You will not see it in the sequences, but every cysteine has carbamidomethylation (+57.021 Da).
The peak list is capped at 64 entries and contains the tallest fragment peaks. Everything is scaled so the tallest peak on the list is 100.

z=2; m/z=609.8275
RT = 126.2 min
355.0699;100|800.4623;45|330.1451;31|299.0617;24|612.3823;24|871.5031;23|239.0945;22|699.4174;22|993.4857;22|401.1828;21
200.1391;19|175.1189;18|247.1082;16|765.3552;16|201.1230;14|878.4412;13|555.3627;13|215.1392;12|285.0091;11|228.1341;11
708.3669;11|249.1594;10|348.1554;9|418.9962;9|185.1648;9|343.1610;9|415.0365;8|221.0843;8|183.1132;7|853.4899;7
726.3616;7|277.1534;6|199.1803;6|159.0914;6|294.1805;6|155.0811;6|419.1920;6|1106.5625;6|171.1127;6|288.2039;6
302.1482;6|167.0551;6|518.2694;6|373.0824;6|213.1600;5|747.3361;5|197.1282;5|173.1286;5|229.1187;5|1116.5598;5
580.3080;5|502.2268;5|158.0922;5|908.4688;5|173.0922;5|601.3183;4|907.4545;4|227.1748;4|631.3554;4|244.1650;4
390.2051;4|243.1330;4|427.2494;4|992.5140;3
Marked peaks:
- y1-NH3, 158.09
- y1, 175.12
- b2, 247.11
- y2, 288.20
- b3-H2O, 330.15
- int TSGP, 343.16
- b3, 348.16
- b4-H2O, 401.18
- b4, 419.19
- y9-H2O²⁺, 427.25
- b5-H2O, 502.23
- y5, 555.36
- parent-NH3²⁺, 601.32
- y6, 612.38
- y7, 699.42
- y8, 800.46
- y9-H2O, 853.49
- y9, 871.50
Best match: [Formyl]-AFTATSGPGLLR - probable, 85%
Modified residues: formylation on the N-terminus; Molecular formula: C54H87N15O17; Calculated monoisotopic mass: 1217.6404 Da; Error: +0.0 ppm; Protein: Ferredoxin oxidoreductase alpha subunit (forA2, O67229); Species: Aquifex aeolicus; Neutral mass: 1217.640 Da; Order taken from the database: A1-F2, P8-L10

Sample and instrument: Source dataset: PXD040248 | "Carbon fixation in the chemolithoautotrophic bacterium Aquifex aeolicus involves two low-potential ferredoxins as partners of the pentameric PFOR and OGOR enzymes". The sample material stems from Aquifex aeolicus. Sample details: strain: VF5; material: cells; medium: SME mineral medium with thiosulfate under H2/CO2; time: late exponential phase; extract: total protein extract (5% SDS), S-Trap digestion. Enzymatic digestion was performed using trypsin. MS/MS on Q Exactive, fragmentation by HCD.